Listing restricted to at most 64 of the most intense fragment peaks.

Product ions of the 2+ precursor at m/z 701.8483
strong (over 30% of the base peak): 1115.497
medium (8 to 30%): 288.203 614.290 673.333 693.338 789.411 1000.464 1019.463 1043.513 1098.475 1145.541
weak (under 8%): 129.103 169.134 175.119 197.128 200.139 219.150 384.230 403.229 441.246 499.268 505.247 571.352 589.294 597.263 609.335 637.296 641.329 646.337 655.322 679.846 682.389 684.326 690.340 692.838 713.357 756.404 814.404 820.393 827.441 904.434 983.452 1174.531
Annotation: y1 175.119, y2 288.203, y3 403.229, y5 589.294, y6 690.340, y7 789.411, y8 904.434, y9 1019.463, b4 499.268, b5 614.290, b6 713.357, b7 814.404, b9 1000.464, b10 1115.497, b5-NH3 597.263, b10-NH3 1098.475, a2 200.139, prec-H2O^2 692.838, prec-NH3^2 693.338
Likeliest peptide: NLRDDVTADDLR - near certain, 99%
Modified residues: none
Elemental formula: C56H95N19O23
Monoisotopic mass: 1401.6848 Da
Error: -2.0 ppm
Explained intensity: 71%
Backbone bonds with an ion: 8 of 11
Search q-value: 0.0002
Source protein: RRM domain-containing protein (PPAR00522_LOCUS6060, A0A7S0UWD7)
Residues: 16-27
Order not fixed by the main ion series: N1-R3, A8-D9

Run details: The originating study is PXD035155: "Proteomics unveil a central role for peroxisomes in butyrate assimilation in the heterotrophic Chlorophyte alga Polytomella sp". The sample comes from Polytomella sp. SAG 198.80. Sample details: strain: SAG 198.80; material: cells; medium: HBP medium with butyrate (1 gC/L); time: exponential growth phase. The proteins had been digested by trypsin. Spectra from Q Exactive HF.